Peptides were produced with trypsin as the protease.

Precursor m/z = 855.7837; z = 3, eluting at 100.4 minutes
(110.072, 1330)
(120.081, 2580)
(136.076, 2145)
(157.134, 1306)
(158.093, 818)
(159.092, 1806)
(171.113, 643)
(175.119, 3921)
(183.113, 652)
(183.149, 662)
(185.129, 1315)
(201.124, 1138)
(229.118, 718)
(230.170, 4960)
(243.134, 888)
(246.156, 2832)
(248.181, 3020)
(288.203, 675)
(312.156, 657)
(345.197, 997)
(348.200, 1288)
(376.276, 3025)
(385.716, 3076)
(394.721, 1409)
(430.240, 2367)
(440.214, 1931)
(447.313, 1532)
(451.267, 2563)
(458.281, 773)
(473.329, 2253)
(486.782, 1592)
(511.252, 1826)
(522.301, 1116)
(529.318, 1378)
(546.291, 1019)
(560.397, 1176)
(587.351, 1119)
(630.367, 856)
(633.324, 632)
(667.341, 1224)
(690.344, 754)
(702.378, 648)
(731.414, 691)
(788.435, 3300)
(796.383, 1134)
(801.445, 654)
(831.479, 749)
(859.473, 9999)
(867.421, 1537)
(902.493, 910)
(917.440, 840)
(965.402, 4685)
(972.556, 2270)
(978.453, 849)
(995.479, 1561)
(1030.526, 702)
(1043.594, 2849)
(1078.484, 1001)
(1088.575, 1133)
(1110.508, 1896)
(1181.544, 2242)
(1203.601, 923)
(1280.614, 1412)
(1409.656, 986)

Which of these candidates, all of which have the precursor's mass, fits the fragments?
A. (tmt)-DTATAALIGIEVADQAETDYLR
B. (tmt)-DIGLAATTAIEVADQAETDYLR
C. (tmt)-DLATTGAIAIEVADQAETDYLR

Candidate C. Series b and y, matched ions: 13 for A, 15 for B and 20 for C.

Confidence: almost certain
What each peak is: {"imm(Y)": 136.076, "internal-LA-CO": 157.134, "y1-NH3": 158.093, "internal-VA": 171.113, "y1": 175.119, "internal-LA": 185.129, "internal-EV-CO": 201.124, "internal-EV": 229.118, "tag ion": 230.170, "internal-IE": 243.134, "y2": 288.203, "b1": 345.197, "y3": 451.267, "b2": 458.281, "b3": 529.318, "b4": 630.367, "y5": 667.341, "b5": 731.414, "b6": 788.435, "y6": 796.383, "a7": 831.479, "b7": 859.473, "y7": 867.421, "b8": 972.556, "y8-NH3": 978.453, "y8": 995.479, "b9": 1043.594, "y9": 1110.508, "y10": 1181.544, "y11": 1280.614, "y12": 1409.656}